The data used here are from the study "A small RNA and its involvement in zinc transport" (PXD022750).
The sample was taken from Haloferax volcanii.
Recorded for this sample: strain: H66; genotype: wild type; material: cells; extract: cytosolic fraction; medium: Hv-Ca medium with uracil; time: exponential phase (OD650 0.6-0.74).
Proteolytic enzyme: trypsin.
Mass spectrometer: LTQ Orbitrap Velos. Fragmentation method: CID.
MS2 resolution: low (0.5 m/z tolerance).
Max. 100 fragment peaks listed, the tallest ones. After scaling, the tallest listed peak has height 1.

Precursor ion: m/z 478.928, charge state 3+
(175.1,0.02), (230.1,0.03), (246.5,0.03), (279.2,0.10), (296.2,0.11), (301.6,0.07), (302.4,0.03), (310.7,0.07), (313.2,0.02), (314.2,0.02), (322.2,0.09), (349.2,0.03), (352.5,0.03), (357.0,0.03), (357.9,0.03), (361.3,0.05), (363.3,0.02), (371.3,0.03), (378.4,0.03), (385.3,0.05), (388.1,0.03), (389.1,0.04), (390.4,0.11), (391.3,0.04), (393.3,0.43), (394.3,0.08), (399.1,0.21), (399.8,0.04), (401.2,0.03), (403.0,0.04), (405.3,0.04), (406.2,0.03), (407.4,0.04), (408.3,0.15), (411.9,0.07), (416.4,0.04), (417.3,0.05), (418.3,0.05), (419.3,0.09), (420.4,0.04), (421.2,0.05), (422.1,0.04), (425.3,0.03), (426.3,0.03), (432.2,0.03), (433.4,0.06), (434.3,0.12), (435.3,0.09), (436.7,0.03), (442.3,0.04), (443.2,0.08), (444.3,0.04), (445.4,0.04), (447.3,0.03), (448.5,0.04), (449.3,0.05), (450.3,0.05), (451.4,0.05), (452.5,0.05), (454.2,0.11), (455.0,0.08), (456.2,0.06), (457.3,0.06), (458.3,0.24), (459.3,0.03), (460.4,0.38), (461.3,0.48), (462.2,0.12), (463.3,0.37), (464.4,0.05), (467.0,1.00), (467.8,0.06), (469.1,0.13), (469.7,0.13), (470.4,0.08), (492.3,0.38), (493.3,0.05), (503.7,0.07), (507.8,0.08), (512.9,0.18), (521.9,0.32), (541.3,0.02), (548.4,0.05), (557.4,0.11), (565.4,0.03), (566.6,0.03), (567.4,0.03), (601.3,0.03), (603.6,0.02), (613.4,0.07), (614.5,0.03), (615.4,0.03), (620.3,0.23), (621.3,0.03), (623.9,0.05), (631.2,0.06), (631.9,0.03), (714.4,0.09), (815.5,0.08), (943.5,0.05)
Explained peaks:
m/z 175.1: y1 +R
m/z 322.2: y2 +F
m/z 393.3: y3 +A
m/z 492.3: y4 +V
m/z 620.3: y5 +Q
m/z 361.3: y6 2+ +T
m/z 385.3: b3 +LRD
m/z 613.4: b5 +VE
m/z 714.4: b6 +T
m/z 815.5: b7 +T
m/z 408.3: b7 2+
m/z 943.5: b8 +Q
m/z 521.9: b9 2+ +V
m/z 557.4: b10 2+ +A
m/z 463.3: b8-H2O 2+
m/z 512.9: b9-H2O 2+
m/z 394.3: y3 iso1
m/z 493.3: y4 iso1
m/z 614.5: b5 iso1
m/z 621.3: y5 iso1
Best candidate: LRDVETTQVAFR
Conf.: very high, 99%
Formula: C62H103N19O20; Explained intensity: 32%; Bonds covered: 8 of 11; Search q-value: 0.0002; Precursor neutral mass: 1433.762 Da; Residues whose order the peaks leave open: L1-D3, V4-E5